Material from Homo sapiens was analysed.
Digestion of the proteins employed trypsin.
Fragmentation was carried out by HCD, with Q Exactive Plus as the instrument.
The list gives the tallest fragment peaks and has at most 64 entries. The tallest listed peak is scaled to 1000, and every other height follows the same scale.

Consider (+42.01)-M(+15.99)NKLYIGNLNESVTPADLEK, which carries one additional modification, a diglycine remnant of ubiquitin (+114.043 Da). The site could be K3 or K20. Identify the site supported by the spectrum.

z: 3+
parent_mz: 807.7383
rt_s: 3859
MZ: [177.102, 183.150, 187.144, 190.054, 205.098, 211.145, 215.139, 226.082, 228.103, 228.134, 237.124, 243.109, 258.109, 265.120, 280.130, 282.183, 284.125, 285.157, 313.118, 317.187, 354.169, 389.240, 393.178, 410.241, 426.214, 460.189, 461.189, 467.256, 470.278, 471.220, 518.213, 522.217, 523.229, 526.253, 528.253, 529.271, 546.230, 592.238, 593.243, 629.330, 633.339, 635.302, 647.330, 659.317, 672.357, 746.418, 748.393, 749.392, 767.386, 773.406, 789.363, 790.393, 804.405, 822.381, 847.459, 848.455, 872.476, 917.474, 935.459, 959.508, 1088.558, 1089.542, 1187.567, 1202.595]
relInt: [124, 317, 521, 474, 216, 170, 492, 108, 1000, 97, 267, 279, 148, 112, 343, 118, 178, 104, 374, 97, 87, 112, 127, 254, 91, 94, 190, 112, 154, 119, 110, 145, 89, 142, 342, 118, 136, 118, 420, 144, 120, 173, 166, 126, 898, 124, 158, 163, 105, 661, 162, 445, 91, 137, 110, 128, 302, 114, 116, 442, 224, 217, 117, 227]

The modification is on K3: (+42.01)-M(+15.99)NK(+114.04)LYIGNLNESVTPADLEK. The assignment to K3 agrees with y_6 at 672.357, y_7 at 773.406 and y_9 at 959.508, while the assignment to K20 does not.

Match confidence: near certain, 99%
Identified fragments: 190.054 b_1; 284.125 internal PAD; 285.157 internal IGN; 389.240 y_3; 471.220 internal NLNE; 526.253 internal PADLE; 546.230 b_3; 633.339 internal NK(+114.04)LY; 659.317 b_4; 672.357 y_6; 773.406 y_7; 822.381 b_5; 872.476 y_8; 935.459 b_6; 959.508 y_9; 1088.558 y_10; 1202.595 y_11